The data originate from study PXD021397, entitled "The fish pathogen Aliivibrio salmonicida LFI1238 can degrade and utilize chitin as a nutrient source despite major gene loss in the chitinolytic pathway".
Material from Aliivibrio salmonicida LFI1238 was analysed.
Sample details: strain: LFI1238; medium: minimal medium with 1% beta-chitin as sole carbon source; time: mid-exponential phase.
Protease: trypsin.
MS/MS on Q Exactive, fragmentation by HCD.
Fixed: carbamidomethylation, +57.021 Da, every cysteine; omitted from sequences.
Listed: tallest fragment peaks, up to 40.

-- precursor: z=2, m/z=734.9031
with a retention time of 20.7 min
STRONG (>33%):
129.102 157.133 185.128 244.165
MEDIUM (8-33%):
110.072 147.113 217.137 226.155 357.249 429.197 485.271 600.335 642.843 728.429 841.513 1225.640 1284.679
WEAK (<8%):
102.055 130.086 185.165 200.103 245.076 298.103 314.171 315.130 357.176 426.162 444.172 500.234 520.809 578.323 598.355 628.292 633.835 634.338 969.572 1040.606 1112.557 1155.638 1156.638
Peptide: AIEDAQLKQDLPK, confident
Modified residues: none | Elemental formula: C64H109N17O22 | Calculated mass: 1467.7933 Da | Matched intensity: 93% | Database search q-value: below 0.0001 | Measured neutral mass: 1467.792 Da
Fragment matches: {"imm(E)": 102.06, "y1-18": 129.10, "y1-17": 130.09, "y1": 147.11, "a2": 157.13, "b2": 185.13, "internal AQ": 200.10, "y2-18": 226.16, "y2": 244.17, "internal ED": 245.08, "b3": 314.17, "internal DAQ": 315.13, "internal QDL": 357.18, "y3": 357.25, "b4": 429.20, "internal EDAQ": 444.17, "internal LKQD": 485.27, "b5": 500.23, "y9(2+)": 520.81, "y10(2+)": 578.32, "y5": 600.34, "b6": 628.29, "y11-18(2+)": 633.84, "y11-18(2+) iso1": 634.34, "y11(2+)": 642.84, "y6": 728.43, "y7": 841.51, "y8": 969.57, "y9": 1040.61, "b10": 1112.56, "y10": 1155.64, "y10 iso1": 1156.64, "b11": 1225.64, "y11": 1284.68}